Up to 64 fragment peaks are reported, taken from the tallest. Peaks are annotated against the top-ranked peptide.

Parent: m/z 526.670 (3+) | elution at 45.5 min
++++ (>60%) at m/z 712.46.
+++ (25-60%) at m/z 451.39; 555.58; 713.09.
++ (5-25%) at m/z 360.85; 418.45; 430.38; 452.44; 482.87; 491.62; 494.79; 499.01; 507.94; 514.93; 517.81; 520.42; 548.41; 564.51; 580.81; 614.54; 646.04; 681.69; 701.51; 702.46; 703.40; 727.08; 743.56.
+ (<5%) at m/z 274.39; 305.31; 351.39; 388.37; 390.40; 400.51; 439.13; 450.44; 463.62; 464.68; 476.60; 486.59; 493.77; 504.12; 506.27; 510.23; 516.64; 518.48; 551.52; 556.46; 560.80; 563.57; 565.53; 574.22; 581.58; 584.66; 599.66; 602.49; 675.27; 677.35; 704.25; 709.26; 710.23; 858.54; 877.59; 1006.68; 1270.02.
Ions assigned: 360.85 = y3²⁺, 390.40 = a1, 418.45 = b1 or y4²⁺, 482.87 = y5²⁺, 614.54 = b3, 646.04 = b6²⁺, 703.40 = y3-NH3, 704.25 = y3-NH3 iso1, 743.56 = b4, 858.54 = b5
Best candidate: [+304.2071]-LPVEDK[+304.2071]IR, 99%
Mods: a TMTpro tag on the N-terminus and a TMTpro tag on K6; Elemental formula: C59[13C]14H126N14[15N]4O19; Intensity explained: 16%; Bond coverage: 4 of 7; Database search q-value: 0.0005; From protein: C-1-tetrahydrofolate synthase, cytoplasmic (MTHFD1, P11586); Location: 820-827; Taxon: Homo sapiens; Observed mass: 1576.988 Da; Residues whose order the peaks leave open: L1-V3, I7-R8

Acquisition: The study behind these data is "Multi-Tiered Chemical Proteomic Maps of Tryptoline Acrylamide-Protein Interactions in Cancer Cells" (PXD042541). Origin (species): Homo sapiens. Sample conditions: strain: Ramos; material: cells. The digesting enzyme was trypsin. Fragmentation method: CID. The fragment scans are low resolution (about ±0.5 m/z).